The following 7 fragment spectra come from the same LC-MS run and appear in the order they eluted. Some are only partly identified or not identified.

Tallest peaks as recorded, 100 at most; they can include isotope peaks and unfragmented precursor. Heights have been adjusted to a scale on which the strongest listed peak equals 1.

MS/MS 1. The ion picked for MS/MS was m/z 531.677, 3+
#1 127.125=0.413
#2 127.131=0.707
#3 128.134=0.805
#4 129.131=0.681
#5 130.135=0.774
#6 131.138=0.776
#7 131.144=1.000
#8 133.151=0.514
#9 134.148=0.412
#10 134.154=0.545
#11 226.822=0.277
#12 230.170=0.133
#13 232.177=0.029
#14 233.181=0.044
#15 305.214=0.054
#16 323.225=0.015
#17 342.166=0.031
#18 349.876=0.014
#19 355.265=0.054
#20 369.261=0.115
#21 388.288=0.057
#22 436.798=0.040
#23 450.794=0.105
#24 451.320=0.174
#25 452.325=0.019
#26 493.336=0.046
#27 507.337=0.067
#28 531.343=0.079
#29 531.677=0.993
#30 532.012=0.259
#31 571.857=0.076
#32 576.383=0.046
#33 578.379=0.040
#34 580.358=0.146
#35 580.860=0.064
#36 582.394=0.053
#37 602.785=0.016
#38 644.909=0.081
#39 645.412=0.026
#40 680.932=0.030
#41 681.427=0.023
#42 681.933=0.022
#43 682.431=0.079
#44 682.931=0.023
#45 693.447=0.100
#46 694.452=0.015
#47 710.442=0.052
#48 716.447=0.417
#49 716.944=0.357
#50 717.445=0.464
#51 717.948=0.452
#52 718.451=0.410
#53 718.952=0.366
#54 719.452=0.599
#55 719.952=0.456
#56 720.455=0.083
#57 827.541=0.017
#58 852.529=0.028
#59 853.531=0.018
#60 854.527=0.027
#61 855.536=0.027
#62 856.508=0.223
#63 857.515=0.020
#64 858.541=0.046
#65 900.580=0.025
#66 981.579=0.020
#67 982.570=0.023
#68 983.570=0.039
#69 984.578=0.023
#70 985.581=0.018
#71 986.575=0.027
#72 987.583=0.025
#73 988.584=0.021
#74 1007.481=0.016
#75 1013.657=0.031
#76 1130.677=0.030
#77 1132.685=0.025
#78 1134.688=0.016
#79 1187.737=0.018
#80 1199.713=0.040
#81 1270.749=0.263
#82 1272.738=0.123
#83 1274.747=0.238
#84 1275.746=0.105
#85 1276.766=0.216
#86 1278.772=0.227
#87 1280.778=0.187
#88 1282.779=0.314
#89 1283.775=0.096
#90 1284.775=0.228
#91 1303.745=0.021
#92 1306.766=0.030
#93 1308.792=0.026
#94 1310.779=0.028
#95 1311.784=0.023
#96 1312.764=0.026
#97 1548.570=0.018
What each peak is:
m/z 451.320: y(1) +K(tmtpro)
m/z 580.358: y(2) +E
m/z 693.447: y(3) +L
m/z 716.447: b(4)
m/z 900.580: b(6) +AL
m/z 1013.657: b(7) +L
m/z 531.677: precursor+++
m/z 305.214: tag ion
m/z 127.125: tag reporter
m/z 127.131: tag reporter
m/z 128.134: tag reporter
m/z 129.131: tag reporter
m/z 130.135: tag reporter
m/z 131.138: tag reporter
m/z 131.144: tag reporter
m/z 133.151: tag reporter
m/z 134.148: tag reporter
m/z 134.154: tag reporter
m/z 452.325: y(1) iso1
m/z 532.012: precursor+++ iso1
m/z 694.452: y(3) iso1
Proposed sequence: (tmtpro)-AQVLALLEK(tmtpro)
Certainty: 0.80

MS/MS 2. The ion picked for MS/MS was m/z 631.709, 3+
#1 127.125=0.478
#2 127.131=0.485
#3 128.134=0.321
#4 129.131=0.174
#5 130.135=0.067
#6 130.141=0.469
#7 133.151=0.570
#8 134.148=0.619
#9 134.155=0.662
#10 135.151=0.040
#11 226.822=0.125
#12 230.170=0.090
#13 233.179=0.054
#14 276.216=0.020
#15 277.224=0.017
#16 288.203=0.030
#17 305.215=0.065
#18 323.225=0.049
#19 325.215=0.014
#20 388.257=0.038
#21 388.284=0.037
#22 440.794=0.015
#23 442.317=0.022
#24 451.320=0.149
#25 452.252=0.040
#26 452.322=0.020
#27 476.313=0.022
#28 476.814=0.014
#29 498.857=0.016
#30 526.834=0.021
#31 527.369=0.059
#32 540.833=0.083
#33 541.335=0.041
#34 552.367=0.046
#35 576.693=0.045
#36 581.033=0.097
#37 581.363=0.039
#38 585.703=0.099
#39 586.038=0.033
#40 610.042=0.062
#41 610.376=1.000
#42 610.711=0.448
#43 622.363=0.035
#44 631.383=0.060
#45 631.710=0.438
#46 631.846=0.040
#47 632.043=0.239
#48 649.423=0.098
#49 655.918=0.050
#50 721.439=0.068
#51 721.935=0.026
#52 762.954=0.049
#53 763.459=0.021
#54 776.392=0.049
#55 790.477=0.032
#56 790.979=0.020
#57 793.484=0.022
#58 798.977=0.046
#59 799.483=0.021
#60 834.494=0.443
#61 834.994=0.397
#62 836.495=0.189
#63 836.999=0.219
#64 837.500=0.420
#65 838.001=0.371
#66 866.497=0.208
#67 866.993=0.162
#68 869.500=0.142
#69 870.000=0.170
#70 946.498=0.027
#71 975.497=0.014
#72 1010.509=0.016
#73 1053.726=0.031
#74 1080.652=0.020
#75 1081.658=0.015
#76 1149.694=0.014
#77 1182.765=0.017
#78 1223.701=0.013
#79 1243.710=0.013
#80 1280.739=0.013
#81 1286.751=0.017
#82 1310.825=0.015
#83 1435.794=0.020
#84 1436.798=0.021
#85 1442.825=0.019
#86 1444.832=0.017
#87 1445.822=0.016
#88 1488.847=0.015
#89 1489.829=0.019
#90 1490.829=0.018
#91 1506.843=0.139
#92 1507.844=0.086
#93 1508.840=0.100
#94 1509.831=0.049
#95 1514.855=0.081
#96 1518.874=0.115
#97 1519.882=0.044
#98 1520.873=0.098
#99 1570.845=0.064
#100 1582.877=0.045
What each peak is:
m/z 451.320: y(1) +K(tmtpro)
m/z 442.317: y(2)++ +K(tmtpro)
m/z 498.857: y(3)++ +L
m/z 1053.726: y(4) +G
m/z 527.369: y(4)++
m/z 1182.765: y(5) +E
m/z 1310.825: y(7) +GA
m/z 655.918: y(7)++
m/z 721.439: y(8)++ +M
m/z 452.252: b(1) +(tmtpro)-M(ox)
m/z 1010.509: b(7)
m/z 776.392: b(5)-CH4SO
m/z 946.498: b(7)-CH4SO
m/z 610.376: precursor-CH4SO+++
m/z 631.710: precursor+++
m/z 305.215: tag ion
m/z 127.125: tag reporter
m/z 127.131: tag reporter
m/z 128.134: tag reporter
m/z 129.131: tag reporter
m/z 130.135: tag reporter
m/z 130.141: tag reporter
m/z 133.151: tag reporter
m/z 134.148: tag reporter
m/z 134.155: tag reporter
m/z 135.151: tag reporter
m/z 452.322: y(1) iso1
m/z 610.711: precursor-CH4SO+++ iso1
m/z 632.043: precursor+++ iso1
m/z 721.935: y(8)++ iso1
Proposed sequence: (tmtpro)-M(ox)MGAEGLK(tmtpro)K(tmtpro)
Certainty: 0.90
Formula: C64[13C]21H148N14[15N]6O22S2
Explained intensity: 56%

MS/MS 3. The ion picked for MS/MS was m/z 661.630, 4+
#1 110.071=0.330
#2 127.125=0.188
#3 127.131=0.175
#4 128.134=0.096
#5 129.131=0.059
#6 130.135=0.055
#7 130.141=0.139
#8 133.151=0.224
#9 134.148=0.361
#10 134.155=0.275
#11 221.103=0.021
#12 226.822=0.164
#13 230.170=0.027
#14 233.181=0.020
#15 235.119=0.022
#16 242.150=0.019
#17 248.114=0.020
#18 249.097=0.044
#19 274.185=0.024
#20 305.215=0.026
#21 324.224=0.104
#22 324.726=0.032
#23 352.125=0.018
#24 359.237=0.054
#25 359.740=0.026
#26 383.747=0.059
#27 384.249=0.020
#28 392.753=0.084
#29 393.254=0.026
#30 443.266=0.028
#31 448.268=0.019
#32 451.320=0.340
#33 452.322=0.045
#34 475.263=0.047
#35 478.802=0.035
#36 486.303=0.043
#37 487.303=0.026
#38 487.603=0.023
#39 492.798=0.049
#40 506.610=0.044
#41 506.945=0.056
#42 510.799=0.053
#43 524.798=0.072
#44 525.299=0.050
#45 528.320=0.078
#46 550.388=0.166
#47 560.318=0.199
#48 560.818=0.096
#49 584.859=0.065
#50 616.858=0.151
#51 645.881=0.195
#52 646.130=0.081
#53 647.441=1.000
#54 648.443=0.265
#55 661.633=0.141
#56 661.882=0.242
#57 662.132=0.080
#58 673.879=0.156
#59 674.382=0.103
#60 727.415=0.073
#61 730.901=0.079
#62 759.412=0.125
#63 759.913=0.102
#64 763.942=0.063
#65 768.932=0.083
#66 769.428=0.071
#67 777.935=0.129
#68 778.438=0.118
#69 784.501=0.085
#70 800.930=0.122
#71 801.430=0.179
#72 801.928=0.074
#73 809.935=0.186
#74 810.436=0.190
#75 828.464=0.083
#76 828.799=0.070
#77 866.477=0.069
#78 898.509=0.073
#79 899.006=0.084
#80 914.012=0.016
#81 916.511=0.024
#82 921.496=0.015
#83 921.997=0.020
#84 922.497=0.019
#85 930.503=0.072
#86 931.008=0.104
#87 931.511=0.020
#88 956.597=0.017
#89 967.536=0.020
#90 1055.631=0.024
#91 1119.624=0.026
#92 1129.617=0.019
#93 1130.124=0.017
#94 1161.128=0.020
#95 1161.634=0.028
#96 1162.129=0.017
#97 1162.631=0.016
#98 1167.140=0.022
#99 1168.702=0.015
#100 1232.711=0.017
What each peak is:
m/z 451.320: y(1) +K(tmtpro)
m/z 550.388: y(2) +V
m/z 647.441: y(3) +P
m/z 324.224: y(3)++
m/z 784.501: y(4) +H
m/z 392.753: y(4)++
m/z 475.263: b(5)++
m/z 524.798: b(6)++ +V
m/z 1119.624: b(7) +A
m/z 560.318: b(7)++
m/z 1232.711: b(8) +L
m/z 616.858: b(8)++
m/z 673.879: b(9)++ +N
m/z 730.901: b(10)++ +N
m/z 759.412: b(11)++ +G
m/z 809.935: b(12)++ +T
m/z 866.477: b(13)++ +L
m/z 930.503: b(14)++ +Q
m/z 448.268: y(5)-NH3++
m/z 1055.631: b(7)-CH4SO
m/z 800.930: b(12)-H2O++
m/z 801.430: b(12)-NH3++
m/z 921.496: b(14)-H2O++
m/z 921.997: b(14)-NH3++
m/z 661.633: precursor++++
m/z 235.119: internal HP
m/z 242.150: internal LQ
m/z 110.071: imm(H)
m/z 305.215: tag ion
m/z 127.125: tag reporter
m/z 127.131: tag reporter
m/z 128.134: tag reporter
m/z 129.131: tag reporter
m/z 130.135: tag reporter
m/z 130.141: tag reporter
m/z 133.151: tag reporter
m/z 134.148: tag reporter
m/z 134.155: tag reporter
m/z 324.726: y(3)++ iso1
m/z 393.254: y(4)++ iso1
m/z 452.322: y(1) iso1
m/z 525.299: b(6)++ iso1
m/z 560.818: b(7)++ iso1
m/z 648.443: y(3) iso1
m/z 661.882: precursor++++ iso1
m/z 662.132: precursor++++ iso2
m/z 674.382: b(9)++ iso1
m/z 759.913: b(11)++ iso1
m/z 801.928: b(12)-NH3++ iso1
m/z 810.436: b(12)++ iso1
m/z 922.497: b(14)-NH3++ iso1
m/z 931.008: b(14)++ iso1
m/z 931.511: b(14)++ iso2
Proposed sequence: (tmtpro)-RNM(ox)INVALNNGTLQHPVK(tmtpro)
Certainty: 0.99
Formula: C102[13C]14H197N31[15N]4O32S
Explained intensity: 75%

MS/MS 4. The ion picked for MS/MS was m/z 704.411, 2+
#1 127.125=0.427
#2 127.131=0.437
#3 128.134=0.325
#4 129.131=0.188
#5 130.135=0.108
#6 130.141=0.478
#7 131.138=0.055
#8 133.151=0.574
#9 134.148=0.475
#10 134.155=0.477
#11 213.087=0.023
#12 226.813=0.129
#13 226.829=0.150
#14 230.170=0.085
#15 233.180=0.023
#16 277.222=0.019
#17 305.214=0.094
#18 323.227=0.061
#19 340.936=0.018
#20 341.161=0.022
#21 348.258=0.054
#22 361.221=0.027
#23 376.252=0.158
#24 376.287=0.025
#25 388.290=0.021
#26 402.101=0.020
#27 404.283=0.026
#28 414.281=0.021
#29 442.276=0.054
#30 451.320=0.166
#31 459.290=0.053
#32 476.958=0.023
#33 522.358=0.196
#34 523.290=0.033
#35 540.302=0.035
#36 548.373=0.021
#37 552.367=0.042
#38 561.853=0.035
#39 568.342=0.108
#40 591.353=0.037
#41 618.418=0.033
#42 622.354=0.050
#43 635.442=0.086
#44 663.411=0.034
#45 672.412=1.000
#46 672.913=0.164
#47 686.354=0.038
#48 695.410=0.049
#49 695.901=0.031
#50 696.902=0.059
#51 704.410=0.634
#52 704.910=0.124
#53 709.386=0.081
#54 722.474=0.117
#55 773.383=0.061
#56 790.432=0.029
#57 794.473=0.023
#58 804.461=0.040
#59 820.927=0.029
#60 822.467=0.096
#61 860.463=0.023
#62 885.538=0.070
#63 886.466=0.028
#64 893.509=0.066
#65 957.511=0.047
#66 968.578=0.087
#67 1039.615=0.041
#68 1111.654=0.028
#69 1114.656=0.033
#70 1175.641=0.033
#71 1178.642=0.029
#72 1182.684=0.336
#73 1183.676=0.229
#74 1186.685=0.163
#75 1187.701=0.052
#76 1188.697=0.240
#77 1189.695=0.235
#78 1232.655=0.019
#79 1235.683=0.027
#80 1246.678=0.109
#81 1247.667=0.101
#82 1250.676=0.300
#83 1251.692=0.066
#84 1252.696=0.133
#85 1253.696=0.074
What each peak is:
m/z 451.320: y(1) +K(tmtpro)
m/z 522.358: y(2) +A
m/z 635.442: y(3) +I
m/z 722.474: y(4) +S
m/z 885.538: y(5) +Y
m/z 376.252: b(1) +(tmtpro)-A
m/z 523.290: b(2) +M(ox)
m/z 686.354: b(3) +Y
m/z 773.383: b(4) +S
m/z 886.466: b(5) +I
m/z 957.511: b(6) +A
m/z 618.418: y(3)-NH3
m/z 968.578: y(6)-CH4SO
m/z 459.290: b(2)-CH4SO
m/z 622.354: b(3)-CH4SO
m/z 709.386: b(4)-CH4SO
m/z 822.467: b(5)-CH4SO
m/z 893.509: b(6)-CH4SO
m/z 348.258: a(1)
m/z 672.412: precursor-CH4SO++
m/z 695.410: precursor-H2O++
m/z 695.901: precursor-NH3++
m/z 704.410: precursor++
m/z 305.214: tag ion
m/z 127.125: tag reporter
m/z 127.131: tag reporter
m/z 128.134: tag reporter
m/z 129.131: tag reporter
m/z 130.135: tag reporter
m/z 130.141: tag reporter
m/z 131.138: tag reporter
m/z 133.151: tag reporter
m/z 134.148: tag reporter
m/z 134.155: tag reporter
m/z 672.913: precursor-CH4SO++ iso1
m/z 704.910: precursor++ iso1
Proposed sequence: (tmtpro)-AM(ox)YSIAK(tmtpro)
Certainty: 0.99
Formula: C51[13C]14H108N10[15N]4O17S
Explained intensity: 67%

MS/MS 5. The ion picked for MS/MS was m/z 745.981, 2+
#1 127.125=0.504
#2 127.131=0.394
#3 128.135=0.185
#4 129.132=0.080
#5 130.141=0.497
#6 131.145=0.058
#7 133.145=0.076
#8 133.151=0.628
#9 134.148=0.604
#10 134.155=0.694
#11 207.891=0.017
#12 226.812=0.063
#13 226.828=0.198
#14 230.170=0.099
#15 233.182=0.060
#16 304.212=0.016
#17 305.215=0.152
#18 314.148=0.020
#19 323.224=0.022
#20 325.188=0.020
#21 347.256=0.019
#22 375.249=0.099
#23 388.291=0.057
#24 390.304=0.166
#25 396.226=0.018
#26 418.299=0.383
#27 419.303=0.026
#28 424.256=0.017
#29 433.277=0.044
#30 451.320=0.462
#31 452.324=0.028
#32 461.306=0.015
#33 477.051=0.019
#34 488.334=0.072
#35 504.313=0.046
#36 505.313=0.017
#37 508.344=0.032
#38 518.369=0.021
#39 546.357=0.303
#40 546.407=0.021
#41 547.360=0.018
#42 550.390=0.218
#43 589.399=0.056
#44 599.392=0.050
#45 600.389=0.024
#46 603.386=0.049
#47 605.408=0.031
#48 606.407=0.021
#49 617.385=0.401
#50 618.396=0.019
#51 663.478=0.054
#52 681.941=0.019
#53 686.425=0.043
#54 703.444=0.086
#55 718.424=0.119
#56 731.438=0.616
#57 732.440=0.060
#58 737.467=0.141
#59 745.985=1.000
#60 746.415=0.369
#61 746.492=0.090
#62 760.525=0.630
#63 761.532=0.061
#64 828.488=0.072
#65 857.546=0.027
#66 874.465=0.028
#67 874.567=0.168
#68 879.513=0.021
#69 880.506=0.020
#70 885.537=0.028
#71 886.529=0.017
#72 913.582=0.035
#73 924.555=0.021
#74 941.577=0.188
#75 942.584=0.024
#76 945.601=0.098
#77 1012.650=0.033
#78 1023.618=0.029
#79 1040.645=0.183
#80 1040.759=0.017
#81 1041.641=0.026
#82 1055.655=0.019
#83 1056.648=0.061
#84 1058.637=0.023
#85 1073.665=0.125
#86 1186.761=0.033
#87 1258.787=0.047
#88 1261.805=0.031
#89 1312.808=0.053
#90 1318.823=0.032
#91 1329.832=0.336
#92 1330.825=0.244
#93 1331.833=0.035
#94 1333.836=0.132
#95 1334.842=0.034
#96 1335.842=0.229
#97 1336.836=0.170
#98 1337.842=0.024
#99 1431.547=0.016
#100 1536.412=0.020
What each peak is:
m/z 451.320: y(1) +K(tmtpro)
m/z 550.390: y(2) +V
m/z 663.478: y(3) +L
m/z 760.525: y(4) +P
m/z 874.567: y(5) +N
m/z 945.601: y(6) +A
m/z 1073.665: y(7) +Q
m/z 418.299: b(1) +(tmtpro)-I
m/z 546.357: b(2) +Q
m/z 731.438: b(4) +AN
m/z 828.488: b(5) +P
m/z 941.577: b(6) +L
m/z 1040.645: b(7) +V
m/z 857.546: y(5)-NH3
m/z 1056.648: y(7)-NH3
m/z 599.392: b(3)-H2O
m/z 924.555: b(6)-NH3
m/z 1023.618: b(7)-NH3
m/z 390.304: a(1)
m/z 518.369: a(2)
m/z 589.399: a(3)
m/z 703.444: a(4)
m/z 913.582: a(6)
m/z 1012.650: a(7)
m/z 737.467: precursor-NH3++
m/z 745.985: precursor++
m/z 314.148: internal QAN
m/z 325.188: internal NPL
m/z 396.226: internal ANPL
m/z 424.256: internal NPLV
m/z 305.215: tag ion
m/z 127.125: tag reporter
m/z 127.131: tag reporter
m/z 128.135: tag reporter
m/z 129.132: tag reporter
m/z 130.141: tag reporter
m/z 131.145: tag reporter
m/z 133.145: tag reporter
m/z 133.151: tag reporter
m/z 134.148: tag reporter
m/z 134.155: tag reporter
m/z 419.303: b(1) iso1
m/z 452.324: y(1) iso1
m/z 547.360: b(2) iso1
m/z 732.440: b(4) iso1
m/z 746.492: precursor++ iso1
m/z 761.532: y(4) iso1
m/z 942.584: b(6) iso1
m/z 1041.641: b(7) iso1
Proposed sequence: (tmtpro)-IQANPLVK(tmtpro)
Certainty: 0.99
Formula: C56[13C]14H121N13[15N]4O17
Explained intensity: 72%

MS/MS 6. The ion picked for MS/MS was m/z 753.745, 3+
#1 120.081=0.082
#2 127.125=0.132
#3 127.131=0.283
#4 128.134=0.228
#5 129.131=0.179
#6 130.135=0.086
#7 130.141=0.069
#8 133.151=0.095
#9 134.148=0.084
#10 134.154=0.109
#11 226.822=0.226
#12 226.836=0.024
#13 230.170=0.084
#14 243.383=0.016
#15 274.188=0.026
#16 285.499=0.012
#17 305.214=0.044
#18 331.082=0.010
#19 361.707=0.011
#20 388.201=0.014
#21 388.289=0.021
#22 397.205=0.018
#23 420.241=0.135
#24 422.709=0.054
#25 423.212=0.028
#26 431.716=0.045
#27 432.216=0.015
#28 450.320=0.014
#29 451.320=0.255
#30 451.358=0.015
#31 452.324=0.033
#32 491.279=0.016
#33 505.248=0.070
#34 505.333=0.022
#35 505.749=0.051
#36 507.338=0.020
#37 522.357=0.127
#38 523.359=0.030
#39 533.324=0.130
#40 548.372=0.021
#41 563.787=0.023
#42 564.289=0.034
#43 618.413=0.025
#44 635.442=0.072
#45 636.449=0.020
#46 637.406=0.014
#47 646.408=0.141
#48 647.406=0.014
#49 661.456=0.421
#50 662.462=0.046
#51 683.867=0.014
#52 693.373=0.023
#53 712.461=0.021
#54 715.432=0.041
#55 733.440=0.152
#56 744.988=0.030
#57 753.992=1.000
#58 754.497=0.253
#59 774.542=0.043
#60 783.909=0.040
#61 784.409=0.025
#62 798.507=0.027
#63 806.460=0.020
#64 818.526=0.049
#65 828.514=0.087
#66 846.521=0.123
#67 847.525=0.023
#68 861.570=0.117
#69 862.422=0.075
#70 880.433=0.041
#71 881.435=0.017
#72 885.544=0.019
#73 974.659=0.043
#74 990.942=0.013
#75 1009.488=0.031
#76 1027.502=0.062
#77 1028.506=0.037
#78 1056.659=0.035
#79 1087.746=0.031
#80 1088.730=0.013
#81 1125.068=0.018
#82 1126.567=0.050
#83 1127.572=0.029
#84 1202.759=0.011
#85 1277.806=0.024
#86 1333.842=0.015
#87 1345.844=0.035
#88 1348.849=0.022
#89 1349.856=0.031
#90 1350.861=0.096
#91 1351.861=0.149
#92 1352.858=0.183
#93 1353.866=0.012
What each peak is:
m/z 451.320: y(1) +K(tmtpro)
m/z 522.357: y(2) +A
m/z 635.442: y(3) +L
m/z 798.507: y(4) +Y
m/z 885.544: y(5) +S
m/z 491.279: b(2) +(tmtpro)-AD
m/z 880.433: b(7)
m/z 1027.502: b(8) +F
m/z 1126.567: b(9) +V
m/z 505.333: y(2)-NH3
m/z 618.413: y(3)-NH3
m/z 862.422: b(7)-H2O
m/z 1009.488: b(8)-H2O
m/z 120.081: imm(F)
m/z 305.214: tag ion
m/z 127.125: tag reporter
m/z 127.131: tag reporter
m/z 128.134: tag reporter
m/z 129.131: tag reporter
m/z 130.135: tag reporter
m/z 130.141: tag reporter
m/z 133.151: tag reporter
m/z 134.148: tag reporter
m/z 134.154: tag reporter
m/z 452.324: y(1) iso1
m/z 523.359: y(2) iso1
m/z 636.449: y(3) iso1
m/z 881.435: b(7) iso1
m/z 1028.506: b(8) iso1
m/z 1127.572: b(9) iso1
Proposed sequence: (tmtpro)-ADGSGTSFVFTSYLAK(tmtpro)
Certainty: 0.98
Formula: C91[13C]14H161N19[15N]4O31
Explained intensity: 34%
Another precursor seems to contribute: (tmtpro)-DLISLPLK(tmtpro), 2+, precursor 753.99. Ions: b(2) 533.324, b(3) 646.408, y(3) 661.456, b(4) 733.440, y(4) 774.542, b(5) 846.521, y(5) 861.570, y(6) 974.659, b(7) 1056.659, y(7) 1087.746

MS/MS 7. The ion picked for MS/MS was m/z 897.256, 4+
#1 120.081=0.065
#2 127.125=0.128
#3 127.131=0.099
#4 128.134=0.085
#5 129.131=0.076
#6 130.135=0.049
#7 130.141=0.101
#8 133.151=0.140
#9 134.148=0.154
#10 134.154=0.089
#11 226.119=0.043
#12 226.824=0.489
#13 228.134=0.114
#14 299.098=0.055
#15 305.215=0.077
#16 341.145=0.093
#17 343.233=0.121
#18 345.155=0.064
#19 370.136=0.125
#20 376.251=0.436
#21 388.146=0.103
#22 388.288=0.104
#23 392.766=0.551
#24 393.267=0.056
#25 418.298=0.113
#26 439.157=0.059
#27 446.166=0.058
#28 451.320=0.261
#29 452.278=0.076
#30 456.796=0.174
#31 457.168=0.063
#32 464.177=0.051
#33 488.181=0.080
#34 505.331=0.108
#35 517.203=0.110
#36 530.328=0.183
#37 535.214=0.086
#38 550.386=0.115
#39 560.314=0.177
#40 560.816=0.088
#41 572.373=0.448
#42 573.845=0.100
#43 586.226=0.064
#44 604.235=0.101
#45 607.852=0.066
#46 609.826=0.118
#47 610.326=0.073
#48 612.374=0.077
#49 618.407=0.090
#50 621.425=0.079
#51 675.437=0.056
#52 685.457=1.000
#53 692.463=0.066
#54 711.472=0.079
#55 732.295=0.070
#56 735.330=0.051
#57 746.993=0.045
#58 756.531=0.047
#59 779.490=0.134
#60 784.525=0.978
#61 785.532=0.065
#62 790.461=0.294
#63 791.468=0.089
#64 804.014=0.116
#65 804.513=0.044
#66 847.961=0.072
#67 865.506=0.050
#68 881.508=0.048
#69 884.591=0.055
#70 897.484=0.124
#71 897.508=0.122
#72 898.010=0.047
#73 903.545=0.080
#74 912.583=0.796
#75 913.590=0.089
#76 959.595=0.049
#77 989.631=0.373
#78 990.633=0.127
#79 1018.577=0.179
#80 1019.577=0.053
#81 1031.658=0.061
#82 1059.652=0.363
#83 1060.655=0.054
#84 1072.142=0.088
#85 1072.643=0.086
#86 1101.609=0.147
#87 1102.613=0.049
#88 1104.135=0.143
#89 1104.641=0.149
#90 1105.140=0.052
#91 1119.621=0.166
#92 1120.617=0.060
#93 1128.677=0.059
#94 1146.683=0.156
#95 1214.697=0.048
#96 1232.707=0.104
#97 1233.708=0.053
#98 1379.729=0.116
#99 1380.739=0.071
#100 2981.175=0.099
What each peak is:
m/z 451.320: y(1) +K(tmtpro)
m/z 550.386: y(2) +V
m/z 621.425: y(3) +A
m/z 692.463: y(4) +A
m/z 779.490: y(5) +S
m/z 989.631: y(7) +PI
m/z 711.472: y(8)++ +K(tmtpro)
m/z 746.993: y(9)++ +A
m/z 804.014: y(10)++ +N
m/z 1104.135: y(15)++
m/z 418.298: b(1) +(tmtpro)-L
m/z 505.331: b(2) +S
m/z 618.407: b(3) +L
m/z 675.437: b(4) +G
m/z 790.461: b(5) +D
m/z 903.545: b(6) +L
m/z 1018.577: b(7) +D
m/z 1119.621: b(8) +T
m/z 1232.707: b(9) +L
m/z 1379.729: b(10) +M(ox)
m/z 1072.142: y(15)-CH4SO++
m/z 1101.609: b(8)-H2O
m/z 1214.697: b(9)-H2O
m/z 341.145: internal PQD
m/z 488.181: internal M(ox)PQD
m/z 305.215: tag ion
m/z 127.125: tag reporter
m/z 127.131: tag reporter
m/z 128.134: tag reporter
m/z 129.131: tag reporter
m/z 130.135: tag reporter
m/z 130.141: tag reporter
m/z 133.151: tag reporter
m/z 134.148: tag reporter
m/z 134.154: tag reporter
m/z 791.468: b(5) iso1
m/z 804.513: y(10)++ iso1
m/z 990.633: y(7) iso1
m/z 1019.577: b(7) iso1
m/z 1072.643: y(15)-CH4SO++ iso1
m/z 1102.613: b(8)-H2O iso1
m/z 1104.641: y(15)++ iso1
m/z 1105.140: y(15)++ iso2
m/z 1120.617: b(8) iso1
m/z 1233.708: b(9) iso1
m/z 1380.739: b(10) iso1
Proposed sequence: (tmtpro)-LSLGDLDTLM(ox)PQDM(ox)INAK(tmtpro)PISAAVK(tmtpro)
Certainty: 0.99
Formula: C139[13C]21H272N32[15N]6O48S2
Explained intensity: 36%

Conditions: Cleavage enzyme: trypsin. Spectra from Orbitrap Fusion Lumos.